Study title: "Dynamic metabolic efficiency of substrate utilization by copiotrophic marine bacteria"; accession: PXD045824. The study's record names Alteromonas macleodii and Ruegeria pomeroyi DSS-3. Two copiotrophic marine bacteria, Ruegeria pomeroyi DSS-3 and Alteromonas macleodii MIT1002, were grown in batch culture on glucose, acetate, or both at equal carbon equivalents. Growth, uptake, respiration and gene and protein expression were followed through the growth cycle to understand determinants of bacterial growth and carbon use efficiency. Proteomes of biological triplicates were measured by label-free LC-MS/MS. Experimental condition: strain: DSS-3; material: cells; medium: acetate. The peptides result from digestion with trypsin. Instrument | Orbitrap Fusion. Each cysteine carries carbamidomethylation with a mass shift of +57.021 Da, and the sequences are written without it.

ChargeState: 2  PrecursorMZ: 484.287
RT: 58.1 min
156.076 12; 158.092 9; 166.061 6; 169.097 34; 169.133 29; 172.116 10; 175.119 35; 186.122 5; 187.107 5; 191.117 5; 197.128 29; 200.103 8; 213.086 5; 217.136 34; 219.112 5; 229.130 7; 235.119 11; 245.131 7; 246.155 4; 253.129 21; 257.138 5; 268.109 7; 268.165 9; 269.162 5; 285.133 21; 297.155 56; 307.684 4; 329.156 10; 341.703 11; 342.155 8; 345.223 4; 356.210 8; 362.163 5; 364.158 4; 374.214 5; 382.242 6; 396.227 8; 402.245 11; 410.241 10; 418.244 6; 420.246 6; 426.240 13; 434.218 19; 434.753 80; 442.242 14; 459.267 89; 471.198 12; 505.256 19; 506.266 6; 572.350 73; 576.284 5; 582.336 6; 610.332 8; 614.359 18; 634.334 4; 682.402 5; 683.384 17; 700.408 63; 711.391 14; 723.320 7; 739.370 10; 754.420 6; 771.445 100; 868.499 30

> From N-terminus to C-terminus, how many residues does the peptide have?
It contains 10 residues.

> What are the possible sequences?
VPAQLGGGIR - 0.99

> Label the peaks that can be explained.
y1-NH3 158.09; int. PA 169.10; a2 169.13; y1 175.12; b2 197.13; int. AQ 200.10; b3 268.17; int. PAQ 297.16; y3 345.22; b4 396.23; y4 402.25; int. PAQL 410.24; y9-NH3^2 426.24; y9^2 434.75; y5-NH3 442.24; y5 459.27; y6 572.35; y7-NH3 683.38; y7 700.41; y8-NH3 754.42; y8 771.45; y9 868.50
Another precursor seems to contribute: RGDLPAEPPVTAAR (3+, m/z 483.93): y2 246.16; b3 329.16; b6 610.33; y6 614.36; b7 739.37